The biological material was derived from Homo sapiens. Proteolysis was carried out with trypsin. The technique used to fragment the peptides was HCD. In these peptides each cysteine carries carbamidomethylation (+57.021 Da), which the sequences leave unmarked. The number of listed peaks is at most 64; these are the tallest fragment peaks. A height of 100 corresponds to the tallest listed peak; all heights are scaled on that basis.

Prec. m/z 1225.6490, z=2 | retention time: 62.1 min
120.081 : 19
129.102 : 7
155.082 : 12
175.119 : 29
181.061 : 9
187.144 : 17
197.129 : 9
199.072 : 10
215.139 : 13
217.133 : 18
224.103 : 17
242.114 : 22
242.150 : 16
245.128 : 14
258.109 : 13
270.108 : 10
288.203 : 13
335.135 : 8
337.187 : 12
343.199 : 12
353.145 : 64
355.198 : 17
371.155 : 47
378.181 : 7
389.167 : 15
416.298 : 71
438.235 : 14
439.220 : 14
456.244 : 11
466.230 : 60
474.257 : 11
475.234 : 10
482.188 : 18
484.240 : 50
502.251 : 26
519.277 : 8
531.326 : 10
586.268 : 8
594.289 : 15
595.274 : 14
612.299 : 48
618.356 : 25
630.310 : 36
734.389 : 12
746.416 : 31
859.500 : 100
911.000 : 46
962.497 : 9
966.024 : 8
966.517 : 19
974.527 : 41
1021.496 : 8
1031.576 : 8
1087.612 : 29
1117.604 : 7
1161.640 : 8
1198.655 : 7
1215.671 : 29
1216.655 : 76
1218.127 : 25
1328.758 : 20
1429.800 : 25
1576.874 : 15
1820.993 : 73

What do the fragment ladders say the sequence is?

A neutral mass of 2449.283 Da follows from the precursor at m/z 1225.6490 with charge 2+.

y ladder from the C-terminus, baseline water + proton = 19.018:
y1 175.119: +156.101 = R
y2 288.203: +113.084 = L/I
y3 416.298: +128.095 = K
y4 531.326: +115.028 = D
y5 618.356: +87.030 = S
y6 746.416: +128.060 = Q
y7 859.500: +113.084 = L/I
y8 974.527: +115.027 = D
y9 1087.612: +113.085 = L/I
y10 1215.671: +128.059 = Q
y11 1328.758: +113.087 = L/I
y12 1429.800: +101.042 = T
y13 1576.874: +147.074 = F
y15 1820.993: +244.119 = perhaps F + P, or L/I + M (order unknown)
The last y ion falls 629.30 short of MH+, which corresponds to a stretch of undetermined residues

In the b series, reading runs from the N-terminus and begins at a proton (1.007):
b? 389.167: +388.160 = a stretch of undetermined residues
b? 502.251: +113.084 = L/I
b? 630.310: +128.059 = Q
b? 1021.496: +391.186 = a stretch of undetermined residues

Partial sequence: (388.160 Da)LQ(244.119 Da)FTLQLDLQSDKLR. L = Leu or Ile.

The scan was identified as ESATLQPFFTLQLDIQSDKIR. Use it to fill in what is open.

388.160: ESAT, 388.159 by calculation
244.119: PF, 244.121 by calculation
Total: 2449.285 Da calculated, 2449.283 Da from the precursor.

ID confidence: high, 99%
Fragment annotation: 175.12 is y_1 +R; 288.20 is y_2 +I; 416.30 is y_3 +K; 531.33 is y_4 +D; 618.36 is y_5 +S; 746.42 is y_6 +Q; 859.50 is y_7 +I; 974.53 is y_8 +D; 1087.61 is y_9 +L; 1215.67 is y_10 +Q; 1328.76 is y_11 +L; 1429.80 is y_12 +T; 1576.87 is y_13 +F; 1820.99 is y_15 +PF; 911.00 is y_15²⁺; 1031.58 is y_17²⁺ +LQ; 1117.60 is y_19²⁺ +AT; 389.17 is b_4; 502.25 is b_5 +L; 630.31 is b_6 +Q; 1021.50 is b_9 +PFF; 966.02 is y_16-H2O²⁺; 966.52 is y_16-NH3²⁺; 199.07 is b_2-H2O; 270.11 is b_3-H2O; 371.16 is b_4-H2O; 484.24 is b_5-H2O; 612.30 is b_6-H2O; 474.26 is a_5; 1216.66 is prec-H2O²⁺; 187.14 is int. TL-CO; 197.13 is int. TL-H2O; 215.14 is int. TL; 217.13 is int. PF-CO; 242.15 is int. LQ; 245.13 is int. PF; 343.20 is int. TLQ; 734.39 is int. PFFTLQ; 120.08 is imm F